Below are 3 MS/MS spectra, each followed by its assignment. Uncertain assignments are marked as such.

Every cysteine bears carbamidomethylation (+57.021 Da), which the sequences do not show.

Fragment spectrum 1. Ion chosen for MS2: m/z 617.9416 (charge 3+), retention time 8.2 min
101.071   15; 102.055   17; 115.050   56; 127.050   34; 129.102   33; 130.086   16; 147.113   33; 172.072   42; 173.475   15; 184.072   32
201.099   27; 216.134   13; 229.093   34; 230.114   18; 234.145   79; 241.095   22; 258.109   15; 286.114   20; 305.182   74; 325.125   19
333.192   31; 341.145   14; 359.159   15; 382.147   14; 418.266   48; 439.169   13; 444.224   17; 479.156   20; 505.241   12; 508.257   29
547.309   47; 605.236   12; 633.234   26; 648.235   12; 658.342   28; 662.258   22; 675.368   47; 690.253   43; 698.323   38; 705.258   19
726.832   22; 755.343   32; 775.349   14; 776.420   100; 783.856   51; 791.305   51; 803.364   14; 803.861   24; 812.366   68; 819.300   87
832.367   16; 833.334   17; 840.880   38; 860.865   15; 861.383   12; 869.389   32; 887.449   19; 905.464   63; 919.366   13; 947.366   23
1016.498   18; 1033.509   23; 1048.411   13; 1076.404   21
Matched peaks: no assignments
Call: none found

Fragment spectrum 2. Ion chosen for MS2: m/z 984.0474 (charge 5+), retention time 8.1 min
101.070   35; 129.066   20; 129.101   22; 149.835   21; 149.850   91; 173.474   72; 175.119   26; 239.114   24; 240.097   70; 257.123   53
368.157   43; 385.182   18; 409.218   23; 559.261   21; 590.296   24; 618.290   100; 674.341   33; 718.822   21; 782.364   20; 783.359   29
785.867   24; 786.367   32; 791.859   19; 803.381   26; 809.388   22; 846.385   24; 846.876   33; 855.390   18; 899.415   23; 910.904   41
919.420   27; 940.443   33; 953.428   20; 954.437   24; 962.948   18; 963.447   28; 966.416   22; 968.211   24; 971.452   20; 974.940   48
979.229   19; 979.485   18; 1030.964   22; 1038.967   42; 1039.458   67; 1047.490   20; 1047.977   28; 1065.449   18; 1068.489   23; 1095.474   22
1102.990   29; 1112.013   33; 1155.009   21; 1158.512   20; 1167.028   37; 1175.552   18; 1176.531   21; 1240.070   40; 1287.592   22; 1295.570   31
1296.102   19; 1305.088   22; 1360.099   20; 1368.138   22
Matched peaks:
immonium Q: 101.070
y1: 175.119
internal-QQ: 257.123
internal-QQQ: 385.182
y3: 409.218
a5: 590.296
b5: 618.290
y5: 674.341
y11-NH3++: 718.822
y12-H2O++: 782.364
b13++: 785.867
y6-NH3: 786.367
y6: 803.381
y13-H2O++: 846.385
y13-NH3++: 846.876
y13++: 855.390
y14-NH3++: 910.904
y14++: 919.420
y7: 940.443
b16-NH3++: 954.437
b16++: 962.948
b16++ M+1: 963.447
y15-NH3++: 974.940
y16-NH3++: 1038.967
y16++: 1047.490
y8: 1068.489
y17-NH3++: 1102.990
b19++: 1155.009
y18-NH3++: 1167.028
y18++: 1175.552
y19++: 1240.070
b10-NH3: 1295.570
y21++: 1368.138
Call: SKECLPPK[GG]EENSGPEQQQQQEQQQQQQQQQEQHEQHSFR isolated at M+1
Probability: 0.85
Backbone bonds with an ion: 16 of 38
Stretches of unproven order: S1-L5, P6-G13, P14-Q16, Q27-E31, Q35-H36, S37-F38

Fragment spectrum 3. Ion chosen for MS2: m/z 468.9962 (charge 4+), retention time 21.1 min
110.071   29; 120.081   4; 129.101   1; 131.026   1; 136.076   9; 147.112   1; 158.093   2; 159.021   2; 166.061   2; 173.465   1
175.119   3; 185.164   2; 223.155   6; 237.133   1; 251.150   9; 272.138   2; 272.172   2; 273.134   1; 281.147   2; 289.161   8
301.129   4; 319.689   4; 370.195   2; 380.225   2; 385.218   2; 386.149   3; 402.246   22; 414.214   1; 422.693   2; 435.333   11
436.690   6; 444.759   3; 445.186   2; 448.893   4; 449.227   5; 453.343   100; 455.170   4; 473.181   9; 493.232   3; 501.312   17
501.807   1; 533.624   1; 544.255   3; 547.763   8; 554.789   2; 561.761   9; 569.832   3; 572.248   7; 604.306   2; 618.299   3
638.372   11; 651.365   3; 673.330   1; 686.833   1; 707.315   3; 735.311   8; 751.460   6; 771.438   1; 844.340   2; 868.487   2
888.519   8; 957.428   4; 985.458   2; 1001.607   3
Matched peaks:
immonium H: 110.071
immonium Y: 136.076
y1-NH3: 158.093
y1: 175.119
internal-HL-CO: 223.155
internal-HV: 237.133
internal-HL: 251.150
y3-NH3: 272.138
internal-YH-CO: 273.134
y3: 289.161
internal-YH: 301.129
y6++: 319.689
y10+++: 380.225
y4-NH3: 385.218
b4-H2O: 386.149
y4: 402.246
internal-YHL: 414.214
b8++: 436.690
y8++: 444.759
a5: 445.186
b5-H2O: 455.170
b5: 473.181
b9++: 493.232
y5: 501.312
a6: 544.255
b10++: 561.761
y10++: 569.832
b6: 572.248
b11++: 618.299
y6: 638.372
y11++: 651.365
b12++: 686.833
a7: 707.315
b7: 735.311
y7: 751.460
y8: 888.519
b9: 985.458
y9: 1001.607
Call: M[Oxidation]GAQS[Dehydrated]VYHLHIHVLGGR
Probability: 0.75

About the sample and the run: organism=Mus musculus. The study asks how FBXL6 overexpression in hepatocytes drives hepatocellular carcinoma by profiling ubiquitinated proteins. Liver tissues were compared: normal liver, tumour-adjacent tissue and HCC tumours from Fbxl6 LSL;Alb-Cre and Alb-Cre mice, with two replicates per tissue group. Proteolysis: trypsin. Instrument used: Orbitrap Fusion. Fragmentation used: HCD.